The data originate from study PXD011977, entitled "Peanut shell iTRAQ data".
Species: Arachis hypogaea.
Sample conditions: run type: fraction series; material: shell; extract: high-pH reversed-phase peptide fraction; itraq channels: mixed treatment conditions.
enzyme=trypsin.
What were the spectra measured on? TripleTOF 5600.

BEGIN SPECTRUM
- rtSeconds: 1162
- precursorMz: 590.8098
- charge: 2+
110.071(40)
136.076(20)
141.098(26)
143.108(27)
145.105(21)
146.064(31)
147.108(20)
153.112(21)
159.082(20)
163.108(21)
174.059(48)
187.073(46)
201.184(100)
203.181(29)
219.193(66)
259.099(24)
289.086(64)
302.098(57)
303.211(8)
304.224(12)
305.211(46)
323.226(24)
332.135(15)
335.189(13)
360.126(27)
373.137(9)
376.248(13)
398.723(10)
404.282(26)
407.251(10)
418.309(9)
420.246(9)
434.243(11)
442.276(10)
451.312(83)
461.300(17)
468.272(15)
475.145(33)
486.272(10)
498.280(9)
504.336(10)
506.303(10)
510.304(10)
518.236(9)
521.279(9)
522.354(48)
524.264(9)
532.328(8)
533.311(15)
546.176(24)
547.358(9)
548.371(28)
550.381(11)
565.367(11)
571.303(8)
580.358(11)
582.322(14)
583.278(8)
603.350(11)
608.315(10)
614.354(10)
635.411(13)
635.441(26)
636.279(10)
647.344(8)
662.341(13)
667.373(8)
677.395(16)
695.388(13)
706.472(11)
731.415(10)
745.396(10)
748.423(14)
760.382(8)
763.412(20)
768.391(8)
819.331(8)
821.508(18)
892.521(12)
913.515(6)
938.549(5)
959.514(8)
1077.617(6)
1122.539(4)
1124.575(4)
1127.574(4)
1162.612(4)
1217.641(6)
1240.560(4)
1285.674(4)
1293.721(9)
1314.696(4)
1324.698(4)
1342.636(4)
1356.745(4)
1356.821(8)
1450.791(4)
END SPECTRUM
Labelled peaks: 451.312: y1 +K(+304.21) | 522.354: y2 +A | 635.441: y3 +L | 706.472: y4 +A | 821.508: y5 +D | 174.059: b1 +(+42.01)-M | 289.086: b2 +D | 360.126: b3 +A | 475.145: b4 +D | 546.176: b5 +A | 146.064: a1 | 302.098: int(DAD) | 373.137: int(DADA) | 305.211: cleaved tag
Peptide: (+42.01)-MDADALAK(+304.21)
Probability correct: 99%
PTMs: acetylation on the N-terminus and an iTRAQ 8-plex tag on K8
Calculated monoisotopic mass: 1179.6112 Da
Share of listed intensity explained: 31%
Bond coverage: 7 of 7
Organism: Arachis hypogaea
Neutral mass: 1179.605 Da